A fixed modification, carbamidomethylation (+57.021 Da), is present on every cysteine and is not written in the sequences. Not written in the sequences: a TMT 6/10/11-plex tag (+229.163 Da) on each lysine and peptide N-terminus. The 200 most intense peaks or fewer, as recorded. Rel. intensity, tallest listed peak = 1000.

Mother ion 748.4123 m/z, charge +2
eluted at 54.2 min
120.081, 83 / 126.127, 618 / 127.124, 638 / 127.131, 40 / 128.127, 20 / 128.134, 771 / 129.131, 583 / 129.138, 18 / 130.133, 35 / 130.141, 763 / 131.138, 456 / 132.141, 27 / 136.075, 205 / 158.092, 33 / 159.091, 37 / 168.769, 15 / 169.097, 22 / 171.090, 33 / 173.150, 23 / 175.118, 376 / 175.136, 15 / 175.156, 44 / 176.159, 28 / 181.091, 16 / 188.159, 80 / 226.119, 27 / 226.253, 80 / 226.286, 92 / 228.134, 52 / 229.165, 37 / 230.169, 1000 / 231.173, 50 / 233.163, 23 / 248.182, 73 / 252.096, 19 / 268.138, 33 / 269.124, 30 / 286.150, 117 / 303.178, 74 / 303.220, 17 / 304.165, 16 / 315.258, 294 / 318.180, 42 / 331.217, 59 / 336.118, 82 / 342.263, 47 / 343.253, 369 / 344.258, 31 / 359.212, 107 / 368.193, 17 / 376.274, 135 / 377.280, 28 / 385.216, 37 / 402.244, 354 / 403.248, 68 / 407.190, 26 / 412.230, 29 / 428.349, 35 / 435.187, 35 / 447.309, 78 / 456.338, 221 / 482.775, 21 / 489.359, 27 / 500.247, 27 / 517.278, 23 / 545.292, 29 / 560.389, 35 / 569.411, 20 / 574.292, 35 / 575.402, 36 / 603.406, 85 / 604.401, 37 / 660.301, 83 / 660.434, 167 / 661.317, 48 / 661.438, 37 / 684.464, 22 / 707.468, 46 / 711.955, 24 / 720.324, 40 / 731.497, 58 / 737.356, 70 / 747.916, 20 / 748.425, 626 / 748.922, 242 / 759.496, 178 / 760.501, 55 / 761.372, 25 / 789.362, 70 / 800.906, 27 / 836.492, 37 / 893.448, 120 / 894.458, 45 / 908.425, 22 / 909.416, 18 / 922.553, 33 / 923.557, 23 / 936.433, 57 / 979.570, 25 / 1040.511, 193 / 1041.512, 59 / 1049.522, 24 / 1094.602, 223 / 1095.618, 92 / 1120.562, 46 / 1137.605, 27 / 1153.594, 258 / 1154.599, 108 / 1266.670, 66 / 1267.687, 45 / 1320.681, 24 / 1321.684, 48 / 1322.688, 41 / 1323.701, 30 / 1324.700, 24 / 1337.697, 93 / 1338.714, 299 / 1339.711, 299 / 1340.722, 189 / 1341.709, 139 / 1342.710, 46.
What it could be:
#1 EWDEFLAK: fairly high
Mods: only the fixed ones | Calculated mass: 1494.8124 Da | Precursor error: -1.6 ppm | Intensity explained: 43% | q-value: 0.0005 | Protein: Chromatin assembly factor 1 subunit A (CHAF1A, Q13111) | Location: 667-674 | Protein's organism: Homo sapiens | Observed mass: 1494.810 Da
Ion assignments: immonium F = 120.081; tag reporter = 126.127; tag reporter = 127.124; tag reporter = 127.131; tag reporter = 128.127; tag reporter = 128.134; tag reporter = 129.131; tag reporter = 129.138; tag reporter = 130.133; tag reporter = 130.141; tag reporter = 131.138; tag reporter 13C = 132.141; immonium W = 159.091; cleaved tag = 230.169; cleaved tag 13C = 231.173; a1 = 331.217; b1 = 359.212; y1 = 376.274; y1 13C = 377.280; y2 = 447.309; b2 = 545.292; y3 = 560.389; y4 = 707.468; b4 = 789.362; y5 = 836.492; b5 = 936.433; b6 = 1049.522; b7 = 1120.562; y7 = 1137.605

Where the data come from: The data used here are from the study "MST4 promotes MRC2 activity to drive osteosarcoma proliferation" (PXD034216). Sample organism: Homo sapiens. Conditions of this sample: strain: SaOS-2; material: osteosarcoma cells; tmt mix: MST4 overexpression and empty vector control, three replicates each. The sample was digested using trypsin. Mass spectrometer Orbitrap Fusion, fragmentation HCD.